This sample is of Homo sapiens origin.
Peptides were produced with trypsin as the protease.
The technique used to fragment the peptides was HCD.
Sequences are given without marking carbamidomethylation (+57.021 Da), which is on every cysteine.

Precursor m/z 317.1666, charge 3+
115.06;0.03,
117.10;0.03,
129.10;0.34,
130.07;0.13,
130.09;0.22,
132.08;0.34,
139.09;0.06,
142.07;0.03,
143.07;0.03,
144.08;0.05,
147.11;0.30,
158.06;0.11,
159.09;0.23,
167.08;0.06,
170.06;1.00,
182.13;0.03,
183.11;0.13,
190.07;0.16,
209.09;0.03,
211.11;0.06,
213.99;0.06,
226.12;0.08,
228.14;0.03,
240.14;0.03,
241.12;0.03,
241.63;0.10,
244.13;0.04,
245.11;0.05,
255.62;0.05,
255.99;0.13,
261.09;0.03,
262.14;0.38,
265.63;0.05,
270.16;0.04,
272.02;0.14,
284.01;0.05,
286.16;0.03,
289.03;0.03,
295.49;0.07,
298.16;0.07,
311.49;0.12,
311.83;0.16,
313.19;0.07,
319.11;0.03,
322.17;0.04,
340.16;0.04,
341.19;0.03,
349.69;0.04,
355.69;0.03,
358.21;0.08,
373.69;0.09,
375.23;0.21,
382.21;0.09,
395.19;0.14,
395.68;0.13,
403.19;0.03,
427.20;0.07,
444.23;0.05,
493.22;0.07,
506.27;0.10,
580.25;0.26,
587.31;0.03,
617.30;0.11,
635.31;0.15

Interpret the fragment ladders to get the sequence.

Precursor m/z 317.1666 at 3+ works out to 948.478 Da neutral mass.

The y ions, taken from the C-terminus, build up from water plus a proton (19.018):
y1 147.11: +128.09 = K
y2 262.14: +115.03 = D
y3 375.23: +113.09 = L/I
y4 506.27: +131.04 = M
y5 635.31: +129.04 = E
From: last y ion; to: whole peptide (MH+); difference: 314.18 = a gap, perhaps K + W

Reading, N- to C-terminus: [314.18 Da]EMLDK (unresolved stretches are given as masses). L stands for leucine or isoleucine, which have the same mass.

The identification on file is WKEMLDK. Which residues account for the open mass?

314.18 = WK (calculated 314.174)
The whole peptide comes to 948.474 Da, against 948.478 measured.

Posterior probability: 0.99
What each peak is: 129.10 y1-H2O+ | 130.09 y1-NH3+ | 147.11 y1+ | 159.09 imm. W | 244.13 y2-H2O+ | 245.11 y2-NH3+ | 262.14 y2+ | 298.16 b2-NH3+ | 311.49 precursor-NH3+++ | 373.69 y6-NH3++ | 375.23 y3+ | 382.21 y6++ | 427.20 b3-NH3+ | 444.23 b3+ | 506.27 y4+ | 617.30 y5-H2O+ | 635.31 y5+